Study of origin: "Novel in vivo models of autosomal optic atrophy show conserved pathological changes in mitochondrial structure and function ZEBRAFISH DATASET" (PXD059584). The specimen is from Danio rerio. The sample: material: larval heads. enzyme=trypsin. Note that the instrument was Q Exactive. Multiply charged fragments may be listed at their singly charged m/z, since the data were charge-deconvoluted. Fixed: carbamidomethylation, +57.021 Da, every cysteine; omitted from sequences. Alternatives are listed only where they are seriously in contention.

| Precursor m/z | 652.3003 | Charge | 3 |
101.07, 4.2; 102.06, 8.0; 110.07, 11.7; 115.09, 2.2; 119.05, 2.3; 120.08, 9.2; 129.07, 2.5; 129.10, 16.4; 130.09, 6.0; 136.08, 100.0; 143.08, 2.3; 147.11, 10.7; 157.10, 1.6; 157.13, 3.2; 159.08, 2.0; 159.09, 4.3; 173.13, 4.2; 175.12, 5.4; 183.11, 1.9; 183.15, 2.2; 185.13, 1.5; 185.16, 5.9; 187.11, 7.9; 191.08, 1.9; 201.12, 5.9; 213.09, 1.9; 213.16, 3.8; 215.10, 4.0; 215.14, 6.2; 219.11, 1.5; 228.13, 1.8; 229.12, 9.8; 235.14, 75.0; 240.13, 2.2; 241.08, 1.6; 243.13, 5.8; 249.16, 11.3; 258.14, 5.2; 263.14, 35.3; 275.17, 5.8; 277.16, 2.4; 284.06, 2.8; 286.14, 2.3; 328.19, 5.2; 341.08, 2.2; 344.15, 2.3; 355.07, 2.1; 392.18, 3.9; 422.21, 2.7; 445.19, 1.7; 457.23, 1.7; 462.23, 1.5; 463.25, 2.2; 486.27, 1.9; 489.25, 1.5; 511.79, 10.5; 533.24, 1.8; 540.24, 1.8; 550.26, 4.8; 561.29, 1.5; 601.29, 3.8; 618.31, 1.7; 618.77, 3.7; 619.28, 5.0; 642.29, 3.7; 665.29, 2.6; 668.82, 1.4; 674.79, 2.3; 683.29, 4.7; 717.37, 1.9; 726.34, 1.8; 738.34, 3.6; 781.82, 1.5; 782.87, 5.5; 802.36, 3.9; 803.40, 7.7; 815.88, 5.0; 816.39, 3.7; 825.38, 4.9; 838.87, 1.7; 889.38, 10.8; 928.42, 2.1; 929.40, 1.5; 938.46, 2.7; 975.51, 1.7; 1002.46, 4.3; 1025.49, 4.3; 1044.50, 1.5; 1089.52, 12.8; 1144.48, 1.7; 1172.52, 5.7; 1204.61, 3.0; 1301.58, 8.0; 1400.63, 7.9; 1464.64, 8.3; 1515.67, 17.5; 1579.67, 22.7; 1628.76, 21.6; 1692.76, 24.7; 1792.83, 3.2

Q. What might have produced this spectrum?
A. VYLDVEM(+15.99)SLSHDQM(+15.99)QK, probability 0.99

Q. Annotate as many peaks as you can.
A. 136.08 -> Y immonium, 235.14 -> a2, 263.14 -> b2, 1692.76 -> y14, 1579.67 -> y13, 1628.76 -> y14-CH4SO, 1515.67 -> b13-H2O, 129.10 -> y1-H2O, 110.07 -> H immonium, 249.16 -> int(YL-CO), 889.38 -> y7, 147.11 -> y1, 229.12 -> int(LD), 1464.64 -> y12, 102.06 -> E immonium, 1301.58 -> y11-CH4SO, 187.11 -> int(DV-CO), 130.09 -> y1-NH3, 201.12 -> int(SL), 275.17 -> y2, 328.19 -> int(LDV), 258.14 -> y2-NH3, 550.26 -> y4, 683.29 -> y11 2+, 1002.46 -> y8, 101.07 -> Q immonium, 173.13 -> int(SL-CO), 215.10 -> int(DV), 392.18 -> int(YLD), 802.36 -> y6, 618.77 -> y10 2+, 422.21 -> y3, 938.46 -> y8-CH4SO, 665.29 -> y5, 277.16 -> int(YL), 344.15 -> int(DVE), 674.79 -> y11-NH3 2+, 928.42 -> y15 2+, 183.11 -> int(SL-H2O), 486.27 -> y4-CH4SO, 533.24 -> y4-NH3, 445.19 -> y7 2+, 781.82 -> y13-NH3 2+

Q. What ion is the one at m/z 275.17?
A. The peak at m/z 275.17 is the ion y2, which here means the last 2 residues (QK), charge 1+.

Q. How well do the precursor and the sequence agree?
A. The m/z calculates to 652.3010, so the error is -1.1 ppm.

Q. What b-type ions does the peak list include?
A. b2.